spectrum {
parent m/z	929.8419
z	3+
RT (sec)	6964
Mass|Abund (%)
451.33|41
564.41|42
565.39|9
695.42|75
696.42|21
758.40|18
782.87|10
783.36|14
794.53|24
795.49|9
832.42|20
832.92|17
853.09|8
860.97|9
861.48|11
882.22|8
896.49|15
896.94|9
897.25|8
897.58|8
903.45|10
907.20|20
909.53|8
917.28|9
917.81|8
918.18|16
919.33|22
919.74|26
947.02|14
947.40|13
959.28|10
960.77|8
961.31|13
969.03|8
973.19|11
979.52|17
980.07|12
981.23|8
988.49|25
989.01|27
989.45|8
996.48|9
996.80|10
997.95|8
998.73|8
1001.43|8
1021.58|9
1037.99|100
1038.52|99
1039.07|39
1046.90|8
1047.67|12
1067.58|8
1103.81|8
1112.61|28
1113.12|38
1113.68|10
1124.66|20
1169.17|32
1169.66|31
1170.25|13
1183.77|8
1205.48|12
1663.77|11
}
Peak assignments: y1 +K(+304.21) (451.33) | y2 +L (564.41) | y3 +M (695.42) | y4 +V (794.53) | y6 +TT (996.48) | y7 +A (1067.58) | y8 +G (1124.66) | b7 (1021.58) | b12^2 (783.36) | b13 +V (1663.77) | b13^2 (832.42) | b14^2 +G (860.97) | b15^2 +A (896.49) | b16^2 +T (947.02) | b18^2 +TV (1046.90) | b19^2 +M (1112.61) | b20^2 +L (1169.17) | b17-H2O^2 (988.49) | b18-H2O^2 (1037.99) | b19-H2O^2 (1103.81) | y2 M+1 (565.39) | y3 M+1 (696.42) | y4 M+1 (795.49)
Plausible peptides:
1) (+304.21)-LSAASTWLEDEGVGATTVMLK(+304.21) (highly likely, 90%)
Molecular formula: C111[13C]14H205N25[15N]4O39S | Precursor mass error: +0.6 ppm | Matched intensity: 46% | Bond coverage: 10 of 20 | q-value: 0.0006 | Protein match: Hypoxia up-regulated protein 1 (HYOU1, H9Z4E0) | Protein's organism: Macaca mulatta | Observed mass: 2786.504 Da

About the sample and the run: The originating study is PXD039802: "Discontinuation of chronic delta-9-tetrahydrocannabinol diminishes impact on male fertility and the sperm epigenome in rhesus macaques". Sample source (organism): Macaca mulatta. Proteins were cut into peptides with trypsin. The peptides were measured on Orbitrap Fusion. MS2 resolution: low (0.5 m/z tolerance).